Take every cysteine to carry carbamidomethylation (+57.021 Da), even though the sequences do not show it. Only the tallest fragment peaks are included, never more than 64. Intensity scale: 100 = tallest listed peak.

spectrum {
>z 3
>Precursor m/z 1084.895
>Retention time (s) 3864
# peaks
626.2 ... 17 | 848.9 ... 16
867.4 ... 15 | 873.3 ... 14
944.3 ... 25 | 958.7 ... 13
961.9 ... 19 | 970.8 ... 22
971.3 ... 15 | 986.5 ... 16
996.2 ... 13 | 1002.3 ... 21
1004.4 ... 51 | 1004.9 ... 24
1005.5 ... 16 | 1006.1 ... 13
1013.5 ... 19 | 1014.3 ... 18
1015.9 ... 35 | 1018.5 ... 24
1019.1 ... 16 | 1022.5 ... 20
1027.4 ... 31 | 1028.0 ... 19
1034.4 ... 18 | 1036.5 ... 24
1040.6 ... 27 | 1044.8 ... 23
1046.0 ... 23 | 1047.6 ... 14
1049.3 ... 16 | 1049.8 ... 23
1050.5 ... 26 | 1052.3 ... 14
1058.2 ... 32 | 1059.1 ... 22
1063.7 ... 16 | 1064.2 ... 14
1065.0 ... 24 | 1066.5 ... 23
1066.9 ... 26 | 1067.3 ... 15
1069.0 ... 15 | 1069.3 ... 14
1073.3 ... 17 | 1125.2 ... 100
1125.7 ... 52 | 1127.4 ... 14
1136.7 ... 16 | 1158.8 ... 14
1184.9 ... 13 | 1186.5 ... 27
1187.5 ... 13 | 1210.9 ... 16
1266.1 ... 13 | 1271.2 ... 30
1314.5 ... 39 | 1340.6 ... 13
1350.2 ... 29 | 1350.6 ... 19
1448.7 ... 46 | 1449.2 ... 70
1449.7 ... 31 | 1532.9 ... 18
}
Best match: AILSEFTEIPPENRVPSSTTTTPASAPTPAAV 0.90
Modifications: none | Chemical formula: C143H230N36O50 | Bond coverage: 6 of 31 | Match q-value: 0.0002 | Measured neutral mass: 3251.663 Da | Order not shown by the fragments: A1-I9, E12-T22, P23-S25, A26-T28, P29-A30, A31-V32
Ions assigned:
626.2 → y7
873.3 → b8-H2O
986.5 → b9-H2O
1004.4 → b9
1028.0 → y21++
1125.2 → y23++
1186.5 → b22++
1314.5 → b25++
1449.2 → b28++
1532.9 → b30++

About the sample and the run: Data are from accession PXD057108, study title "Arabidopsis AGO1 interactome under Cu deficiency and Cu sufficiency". Taxonomy: Arabidopsis thaliana. enzyme=trypsin. Instrument = Orbitrap Fusion; fragmentation = CID. Low-resolution MS/MS; allow 0.5 m/z on fragment masses.